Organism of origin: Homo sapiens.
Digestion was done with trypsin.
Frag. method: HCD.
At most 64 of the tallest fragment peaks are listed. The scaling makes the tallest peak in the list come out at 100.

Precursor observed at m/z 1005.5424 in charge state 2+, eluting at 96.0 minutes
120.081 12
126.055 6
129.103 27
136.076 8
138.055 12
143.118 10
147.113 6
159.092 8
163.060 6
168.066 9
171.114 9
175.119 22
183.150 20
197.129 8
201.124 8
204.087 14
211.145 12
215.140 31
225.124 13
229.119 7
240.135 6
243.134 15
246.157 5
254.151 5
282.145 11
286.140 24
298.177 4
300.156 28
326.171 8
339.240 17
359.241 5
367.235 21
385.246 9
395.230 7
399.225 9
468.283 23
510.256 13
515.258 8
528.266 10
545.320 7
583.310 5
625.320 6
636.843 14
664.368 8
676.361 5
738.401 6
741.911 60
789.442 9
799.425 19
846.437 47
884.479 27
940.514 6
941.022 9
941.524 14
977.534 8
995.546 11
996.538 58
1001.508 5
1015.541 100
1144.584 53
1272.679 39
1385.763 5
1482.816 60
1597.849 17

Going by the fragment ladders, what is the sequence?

For precursor m/z 1005.5424 and charge 2+: neutral mass 2009.070 Da.

y fragments, read from the C-terminus, starting with one water and one proton (19.018):
y1 175.119: +156.101 = R
y2 246.157: +71.038 = A
y3 359.241: +113.084 = L/I
y4 545.320: +186.079 = W
y5 676.361: +131.041 = M
y6 789.442: +113.081 = L/I
y8 1015.541: +226.099 = possibly E + P
y9 1144.584: +129.043 = E
y10 1272.679: +128.095 = K
y11 1385.763: +113.084 = L/I
y12 1482.816: +97.053 = P
y13 1597.849: +115.033 = D
Intact peptide (MH+) less the final y ion: 412.23 = a stretch that the mass alone does not identify

From a start of one proton (1.007), the b ions read from the N-terminal end:
b2 243.134: +242.127 = possibly E + L/I, or K + N
b3 300.156: +57.022 = G
b5 528.266: +228.110 = possibly D + L/I, or E + V, or M + P
b6 625.320: +97.054 = P
b7 738.401: +113.081 = L/I
b9 995.546: +257.145 = possibly E + K, or R + T

Between the cleavages of b 300.156 and y 1597.849, by the precursor mass: 113.08 = L/I

Together the steps give [242.127]GLDPLKE[226.099]LMWLAR, with each open stretch written as its mass. Read L as L or I.

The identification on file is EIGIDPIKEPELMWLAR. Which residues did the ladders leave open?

242.127 = EI (calculated 242.127)
226.099 = PE (calculated 226.095)
Peptide mass: 2009.066 Da (calculated).

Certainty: 99%
Peaks accounted for: 175.119 [y1+], 246.157 [y2+], 359.241 [y3+], 545.320 [y4+], 676.361 [y5+], 789.442 [y6+], 1015.541 [y8+], 1144.584 [y9+], 1272.679 [y10+], 636.843 [y10++], 1385.763 [y11+], 1482.816 [y12+], 741.911 [y12++], 1597.849 [y13+], 799.425 [y13++], 884.479 [y15++], 941.022 [y16++], 243.134 [b2+], 300.156 [b3+], 528.266 [b5+], 625.320 [b6+], 738.401 [b7+], 995.546 [b9+], 225.124 [b2-H2O+], 282.145 [b3-H2O+], 395.230 [b4-H2O+], 510.256 [b5-H2O+], 977.534 [b9-H2O+], 215.140 [a2+], 996.538 [p-H2O++], 143.118 [internal IG-CO], 171.114 [internal IG], 183.150 [internal PI-CO], 201.124 [internal ID-CO], 211.145 [internal PI], 229.119 [internal ID], 286.140 [internal GID], 326.171 [internal IDP], 339.240 [internal PIK], 399.225 [internal IGID], 468.283 [internal PIKE], 159.092 [imm W], 941.524 [y16++ iso1]